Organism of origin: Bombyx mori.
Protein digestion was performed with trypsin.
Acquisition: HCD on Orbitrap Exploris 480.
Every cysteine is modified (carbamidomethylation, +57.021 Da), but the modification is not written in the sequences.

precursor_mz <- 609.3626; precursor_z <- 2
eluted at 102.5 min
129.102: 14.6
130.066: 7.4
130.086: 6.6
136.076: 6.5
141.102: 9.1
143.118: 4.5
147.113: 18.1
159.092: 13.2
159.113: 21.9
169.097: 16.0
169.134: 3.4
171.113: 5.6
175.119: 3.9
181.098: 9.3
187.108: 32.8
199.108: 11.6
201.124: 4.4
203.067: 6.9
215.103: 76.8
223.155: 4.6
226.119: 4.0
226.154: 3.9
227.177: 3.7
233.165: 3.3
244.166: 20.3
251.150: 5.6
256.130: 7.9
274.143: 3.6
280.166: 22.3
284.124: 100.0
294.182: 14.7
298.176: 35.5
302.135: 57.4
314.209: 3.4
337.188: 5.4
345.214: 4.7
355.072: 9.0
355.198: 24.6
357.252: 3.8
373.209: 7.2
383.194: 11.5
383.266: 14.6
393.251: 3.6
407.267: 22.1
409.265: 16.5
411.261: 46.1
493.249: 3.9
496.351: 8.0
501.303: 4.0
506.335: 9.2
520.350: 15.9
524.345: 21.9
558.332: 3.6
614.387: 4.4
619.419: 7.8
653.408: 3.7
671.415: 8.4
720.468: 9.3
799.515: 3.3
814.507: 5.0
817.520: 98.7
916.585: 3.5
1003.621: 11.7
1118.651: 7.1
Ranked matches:
1) VDSVPTVILFK: 0.99
Calculated monoisotopic mass: 1216.7067 Da
Precursor error: +3.2 ppm
Explained intensity: 74%
Source protein: Glutaredoxin 3 (101740651, A0A8R2QS10)
Location: 74-84
Species: Bombyx mori
Fragment matches:
- b3-H2O, 284.124
- y7, 817.520
- b2, 215.103
- b3, 302.135
- int(PTVI), 411.261
- int(VPT), 298.176
- a2, 187.108
- int(VPT-H2O), 280.166
- y3, 407.267
- int(PTVIL), 524.345
- y1, 147.113
- y7²⁺, 409.265
- y4, 520.350
- y2, 294.182
- y1-H2O, 129.102
- y9, 1003.621
- int(PT), 199.108
- b4-H2O, 383.194
- int(PT-H2O), 181.098
- y6, 720.468
- int(PTVILF), 671.415
- y5, 619.419
- y10, 1118.651
- int(DS), 203.067
- y1-NH3, 130.086
- int(PT-CO), 171.113
- int(TV), 201.124
- int(IL), 227.177
- a3, 274.143
- y8, 916.585
- int(TVI), 314.209
- y7-H2O, 799.515